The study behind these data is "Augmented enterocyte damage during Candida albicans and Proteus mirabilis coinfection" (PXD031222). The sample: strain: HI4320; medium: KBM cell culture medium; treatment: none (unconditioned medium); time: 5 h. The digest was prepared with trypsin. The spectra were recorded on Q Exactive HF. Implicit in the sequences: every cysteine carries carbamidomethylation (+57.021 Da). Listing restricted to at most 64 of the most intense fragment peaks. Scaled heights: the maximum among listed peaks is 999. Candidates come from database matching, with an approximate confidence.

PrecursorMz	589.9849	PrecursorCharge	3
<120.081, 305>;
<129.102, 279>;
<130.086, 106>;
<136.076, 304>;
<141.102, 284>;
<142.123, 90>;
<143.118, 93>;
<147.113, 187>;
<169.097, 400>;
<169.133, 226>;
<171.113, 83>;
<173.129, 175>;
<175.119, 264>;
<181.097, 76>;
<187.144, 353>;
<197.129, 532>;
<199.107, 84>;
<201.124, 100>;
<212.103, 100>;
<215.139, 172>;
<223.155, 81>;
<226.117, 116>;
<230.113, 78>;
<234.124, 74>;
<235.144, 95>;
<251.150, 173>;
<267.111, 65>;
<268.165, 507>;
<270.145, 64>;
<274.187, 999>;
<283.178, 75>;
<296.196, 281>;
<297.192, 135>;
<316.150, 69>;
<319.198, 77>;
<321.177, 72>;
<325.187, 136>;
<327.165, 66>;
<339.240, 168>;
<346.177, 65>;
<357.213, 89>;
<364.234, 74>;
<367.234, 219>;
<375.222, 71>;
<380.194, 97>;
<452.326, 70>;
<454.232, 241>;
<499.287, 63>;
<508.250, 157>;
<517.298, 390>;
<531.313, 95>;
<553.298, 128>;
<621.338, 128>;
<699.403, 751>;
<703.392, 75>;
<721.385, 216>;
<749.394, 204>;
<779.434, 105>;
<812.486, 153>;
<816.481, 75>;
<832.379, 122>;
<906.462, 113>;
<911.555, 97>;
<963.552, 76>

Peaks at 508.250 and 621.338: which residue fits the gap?
The interval measures 113.088 and matches leucine or isoleucine (L/I), residue mass 113.084.

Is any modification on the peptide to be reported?
No, none.

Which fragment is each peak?
147.113 y1, 319.198 y3, 517.298 y5, 721.385 y7, 906.462 y10, 251.150 b2, 380.194 b3, 226.117 b4²⁺, 508.250 b5, 621.338 b6, 749.394 b8, 129.102 y1-H2O, 130.086 y1-NH3, 499.287 y5-H2O, 223.155 a2, 270.145 int PTA, 346.177 int FPT, 120.081 imm(F)

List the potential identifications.
IHEAGIAGLGGAGFPTATK
Match probability: 99%
Close rivals: -
Likely also present: APVVIPAGVEVK (2+, m/z 589.86): 169.097 b2, 268.165 b3, 367.234 b4, 375.222 y3, 531.313 y5, 699.403 y7, 812.486 y8, 911.555 y9